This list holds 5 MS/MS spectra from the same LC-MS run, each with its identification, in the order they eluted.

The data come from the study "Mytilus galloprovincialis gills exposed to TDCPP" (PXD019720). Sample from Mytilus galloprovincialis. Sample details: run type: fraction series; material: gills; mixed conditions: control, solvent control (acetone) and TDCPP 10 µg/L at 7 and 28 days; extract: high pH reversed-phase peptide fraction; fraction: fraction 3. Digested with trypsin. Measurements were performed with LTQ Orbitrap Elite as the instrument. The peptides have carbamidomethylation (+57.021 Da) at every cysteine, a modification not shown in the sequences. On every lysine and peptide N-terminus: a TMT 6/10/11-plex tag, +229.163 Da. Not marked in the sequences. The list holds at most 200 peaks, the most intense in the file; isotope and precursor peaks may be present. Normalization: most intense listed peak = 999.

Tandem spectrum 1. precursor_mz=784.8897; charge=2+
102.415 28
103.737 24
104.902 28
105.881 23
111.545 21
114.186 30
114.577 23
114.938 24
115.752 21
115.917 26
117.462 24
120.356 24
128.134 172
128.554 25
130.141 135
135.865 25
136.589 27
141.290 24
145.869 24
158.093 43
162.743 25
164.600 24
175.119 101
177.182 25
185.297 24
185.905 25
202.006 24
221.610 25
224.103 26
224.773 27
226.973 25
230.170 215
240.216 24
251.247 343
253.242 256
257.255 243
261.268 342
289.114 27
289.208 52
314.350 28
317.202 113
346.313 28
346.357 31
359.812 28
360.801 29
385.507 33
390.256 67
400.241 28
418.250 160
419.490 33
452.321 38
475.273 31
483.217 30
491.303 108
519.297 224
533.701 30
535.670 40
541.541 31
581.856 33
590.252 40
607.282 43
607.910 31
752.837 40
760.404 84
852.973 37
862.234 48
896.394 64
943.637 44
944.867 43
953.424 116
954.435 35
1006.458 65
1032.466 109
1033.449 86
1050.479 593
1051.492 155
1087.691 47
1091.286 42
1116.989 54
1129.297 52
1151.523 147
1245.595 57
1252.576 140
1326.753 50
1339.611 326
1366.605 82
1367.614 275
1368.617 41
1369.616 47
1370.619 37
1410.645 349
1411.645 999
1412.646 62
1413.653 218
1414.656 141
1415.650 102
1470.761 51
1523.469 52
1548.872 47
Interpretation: STTPGSTTGSGSGSR
Match probability: 0.99
Alternative assignments: none found
Annotation: 128.134 reporter ion, 130.141 reporter ion, 158.093 y1-NH3, 175.119 y1, 230.170 whole tag, 289.114 GSGS internal, 289.208 a1, 317.202 b1, 390.256 a2, 400.241 b2-H2O, 418.250 b2, 491.303 a3, 519.297 b3, 590.252 y7-NH3, 607.282 y7, 760.404 b6, 953.424 y11, 954.435 y11 iso1, 1032.466 y12-H2O, 1033.449 y12-NH3, 1050.479 y12, 1051.492 y12 iso1, 1151.523 y13, 1252.576 y14

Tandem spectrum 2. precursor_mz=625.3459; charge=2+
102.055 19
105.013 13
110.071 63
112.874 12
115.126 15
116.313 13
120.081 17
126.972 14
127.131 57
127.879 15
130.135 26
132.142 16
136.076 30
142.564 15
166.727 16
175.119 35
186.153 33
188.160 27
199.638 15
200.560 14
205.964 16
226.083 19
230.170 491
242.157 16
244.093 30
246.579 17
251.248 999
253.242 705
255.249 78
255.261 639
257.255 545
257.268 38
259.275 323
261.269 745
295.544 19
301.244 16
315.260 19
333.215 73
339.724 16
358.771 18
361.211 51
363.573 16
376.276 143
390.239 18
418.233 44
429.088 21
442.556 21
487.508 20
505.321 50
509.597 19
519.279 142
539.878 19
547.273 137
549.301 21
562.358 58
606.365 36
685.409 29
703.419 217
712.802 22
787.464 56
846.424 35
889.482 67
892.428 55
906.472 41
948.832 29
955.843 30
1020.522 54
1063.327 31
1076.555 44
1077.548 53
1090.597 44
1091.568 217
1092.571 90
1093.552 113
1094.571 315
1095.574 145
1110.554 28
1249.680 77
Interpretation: MGEPTEK
Match probability: 0.90
Alternative assignments: none found
Annotation: 102.055 immonium E, 127.131 reporter ion, 130.135 reporter ion, 230.170 whole tag, 333.215 a1, 361.211 b1, 376.276 y1, 390.239 a2, 418.233 b2, 505.321 y2, 519.279 a3, 547.273 b3, 606.365 y3, 685.409 y4-H2O, 703.419 y4, 889.482 y6, 1249.680 parent

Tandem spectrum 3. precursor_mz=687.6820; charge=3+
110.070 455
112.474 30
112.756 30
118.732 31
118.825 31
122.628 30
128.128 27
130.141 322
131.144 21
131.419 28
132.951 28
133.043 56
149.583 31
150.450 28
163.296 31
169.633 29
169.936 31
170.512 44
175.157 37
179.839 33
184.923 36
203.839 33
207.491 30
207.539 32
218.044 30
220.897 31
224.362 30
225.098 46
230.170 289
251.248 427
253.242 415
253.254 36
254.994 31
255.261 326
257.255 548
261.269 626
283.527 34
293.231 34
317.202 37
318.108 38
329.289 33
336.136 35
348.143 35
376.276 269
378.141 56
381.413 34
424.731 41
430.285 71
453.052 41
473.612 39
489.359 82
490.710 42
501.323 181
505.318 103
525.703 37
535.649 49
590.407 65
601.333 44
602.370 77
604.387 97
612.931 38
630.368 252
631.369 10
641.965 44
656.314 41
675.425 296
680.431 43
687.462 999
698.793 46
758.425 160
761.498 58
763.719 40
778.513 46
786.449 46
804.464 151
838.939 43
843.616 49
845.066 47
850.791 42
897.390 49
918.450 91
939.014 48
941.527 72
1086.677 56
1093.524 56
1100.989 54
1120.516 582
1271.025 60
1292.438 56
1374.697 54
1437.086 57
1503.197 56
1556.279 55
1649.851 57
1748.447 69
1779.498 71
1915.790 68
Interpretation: SLAEQCSDHEAVEK
Match probability: 0.99
Alternative assignments: none found
Annotation: 110.070 immonium H, 128.128 reporter ion, 130.141 reporter ion, 131.144 reporter ion, 133.043 immonium C(cam), 230.170 whole tag, 317.202 b1, 376.276 y1, 430.285 b2, 501.323 b3, 505.318 y2, 602.370 a4, 604.387 y3, 630.368 b4, 631.369 b4 iso1, 675.425 y4, 758.425 b5, 786.449 y5-H2O, 804.464 y5, 918.450 b6, 941.527 y6, 1120.516 b8

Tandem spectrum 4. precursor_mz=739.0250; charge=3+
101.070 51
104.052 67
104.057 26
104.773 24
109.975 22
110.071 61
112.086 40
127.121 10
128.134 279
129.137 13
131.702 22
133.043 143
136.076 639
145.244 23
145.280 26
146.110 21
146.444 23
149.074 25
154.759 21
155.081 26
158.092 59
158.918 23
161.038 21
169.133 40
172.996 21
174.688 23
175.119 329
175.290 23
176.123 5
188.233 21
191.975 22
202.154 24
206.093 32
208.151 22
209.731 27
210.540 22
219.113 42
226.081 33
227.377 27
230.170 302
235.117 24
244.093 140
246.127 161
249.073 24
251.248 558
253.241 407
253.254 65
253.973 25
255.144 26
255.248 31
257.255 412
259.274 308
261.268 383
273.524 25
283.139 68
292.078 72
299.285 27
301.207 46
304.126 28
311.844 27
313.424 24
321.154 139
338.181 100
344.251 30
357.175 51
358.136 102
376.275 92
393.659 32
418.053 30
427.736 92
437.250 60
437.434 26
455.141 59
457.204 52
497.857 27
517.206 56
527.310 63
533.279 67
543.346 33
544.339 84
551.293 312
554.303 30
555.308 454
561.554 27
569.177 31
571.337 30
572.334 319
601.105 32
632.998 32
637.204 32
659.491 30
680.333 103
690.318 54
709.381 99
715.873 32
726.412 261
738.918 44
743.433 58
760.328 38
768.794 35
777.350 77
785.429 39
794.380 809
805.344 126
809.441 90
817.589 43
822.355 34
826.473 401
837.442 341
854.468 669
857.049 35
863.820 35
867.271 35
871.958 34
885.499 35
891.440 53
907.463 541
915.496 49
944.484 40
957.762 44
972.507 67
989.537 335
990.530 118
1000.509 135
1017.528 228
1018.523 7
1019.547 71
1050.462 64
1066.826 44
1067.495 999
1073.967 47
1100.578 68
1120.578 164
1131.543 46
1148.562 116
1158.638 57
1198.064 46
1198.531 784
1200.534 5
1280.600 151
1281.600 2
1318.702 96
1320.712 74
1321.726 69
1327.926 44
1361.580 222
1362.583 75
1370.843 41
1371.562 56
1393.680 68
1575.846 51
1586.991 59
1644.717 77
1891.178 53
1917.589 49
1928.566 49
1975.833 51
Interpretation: RGEPGQYMCINENVYR
Match probability: 0.99
Alternative assignments: none found
Annotation: 101.070 immonium Q, 104.052 immonium M, 112.086 immonium R-NH3, 127.121 reporter ion, 128.134 reporter ion, 129.137 reporter ion, 133.043 immonium C(cam), 136.076 immonium Y, 155.081 PG internal, 158.092 y1-NH3, 175.119 y1, 176.123 y1 iso1, 226.081 NE-H2O internal, 230.170 whole tag, 244.093 NE internal, 283.139 PGQ internal, 292.078 MC internal, 321.154 y2-NH3, 338.181 y2, 357.175 INE internal, 358.136 NEN internal, 427.736 b6^2, 437.250 y3, 455.141 YMC internal, 457.204 NENV internal, 517.206 CINE internal, 533.279 y4-H2O, 544.339 a3, 551.293 y4, 555.308 b3-NH3, 572.334 b3, 680.333 y5, 709.381 b5-NH3, 726.412 b5, 777.350 y6-NH3, 794.380 y6, 826.473 a6, 837.442 b6-NH3, 854.468 b6, 907.463 y7, 989.537 a7, 1000.509 b7-NH3, 1017.528 b7, 1018.523 b7 iso1, 1050.462 y8-NH3, 1067.495 y8, 1120.578 a8, 1131.543 b8-NH3, 1148.562 b8, 1198.531 y9, 1361.580 y10, 1362.583 y10 iso1

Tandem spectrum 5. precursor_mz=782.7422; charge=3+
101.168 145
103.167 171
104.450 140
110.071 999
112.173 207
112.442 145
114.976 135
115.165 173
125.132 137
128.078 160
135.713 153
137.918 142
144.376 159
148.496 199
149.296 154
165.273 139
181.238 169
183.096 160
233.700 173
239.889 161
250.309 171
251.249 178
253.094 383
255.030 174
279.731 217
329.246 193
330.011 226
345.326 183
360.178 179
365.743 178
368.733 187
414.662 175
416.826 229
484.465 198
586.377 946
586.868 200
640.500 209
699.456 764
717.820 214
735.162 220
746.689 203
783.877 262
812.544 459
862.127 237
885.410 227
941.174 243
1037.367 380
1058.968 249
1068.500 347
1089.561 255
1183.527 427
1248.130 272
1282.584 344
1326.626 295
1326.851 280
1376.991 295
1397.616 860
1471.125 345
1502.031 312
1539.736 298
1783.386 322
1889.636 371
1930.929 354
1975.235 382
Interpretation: LAATLIHDVDSEYNVETAR
Match probability: 0.90
Alternative assignments: none found
Annotation: 110.071 immonium H, 586.377 b4, 699.456 b5, 812.544 b6, 1068.500 y9, 1183.527 y10, 1282.584 y11, 1397.616 y12